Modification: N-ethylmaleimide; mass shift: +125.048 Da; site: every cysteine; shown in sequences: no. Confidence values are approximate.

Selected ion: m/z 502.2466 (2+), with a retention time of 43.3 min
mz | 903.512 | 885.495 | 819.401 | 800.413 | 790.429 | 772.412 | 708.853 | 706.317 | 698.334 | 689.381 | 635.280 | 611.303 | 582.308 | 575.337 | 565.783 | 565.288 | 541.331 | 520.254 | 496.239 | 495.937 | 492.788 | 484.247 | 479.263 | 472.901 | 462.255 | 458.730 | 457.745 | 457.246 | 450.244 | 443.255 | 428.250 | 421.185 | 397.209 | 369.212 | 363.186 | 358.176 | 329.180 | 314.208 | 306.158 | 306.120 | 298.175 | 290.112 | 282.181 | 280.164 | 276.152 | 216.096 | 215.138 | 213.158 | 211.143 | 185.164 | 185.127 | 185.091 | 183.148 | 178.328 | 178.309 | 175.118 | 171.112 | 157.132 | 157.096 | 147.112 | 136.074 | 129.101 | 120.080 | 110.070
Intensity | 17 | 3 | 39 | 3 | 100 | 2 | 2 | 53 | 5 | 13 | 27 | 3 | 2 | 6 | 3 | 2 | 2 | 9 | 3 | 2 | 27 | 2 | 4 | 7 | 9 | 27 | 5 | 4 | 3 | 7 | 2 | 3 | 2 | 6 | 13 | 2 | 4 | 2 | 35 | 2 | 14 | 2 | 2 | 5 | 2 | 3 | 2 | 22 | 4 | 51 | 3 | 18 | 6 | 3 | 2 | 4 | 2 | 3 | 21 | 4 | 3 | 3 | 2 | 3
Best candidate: SPLADVDMR
Confidence: very high, 99%
Other possibilities: none found
PTMs: none | Precursor error: -1.8 ppm | Explained intensity: 45% | Bond coverage: 8 of 8 | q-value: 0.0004 | Order not fixed by the main ion series: none
Annotation: a2 (157.096); int(LA-CO) (157.132); y1 (175.118); int(PL-CO) (183.148); b2 (185.091); int(LA) (185.127); int(PL) (211.143); b3-H2O (280.164); int(PLA) (282.181); b3 (298.175); y2 (306.158); b4 (369.212); int(PLAD) (397.209); y3 (421.185); y8++ (458.730); y4 (520.254); int(PLADVD) (611.303); y5 (635.280); b7 (698.334); y6 (706.317); y7 (819.401)

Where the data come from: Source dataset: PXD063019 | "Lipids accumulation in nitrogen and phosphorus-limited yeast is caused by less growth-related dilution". Species in the dataset: Yarrowia lipolytica and Rhodotorula toruloides. The sample: strain: IFO0880; material: cells; method: label-free data-dependent acquisition, Orbitrap Fusion Lumos. Digestion protease: trypsin. Which fragmentation method? HCD.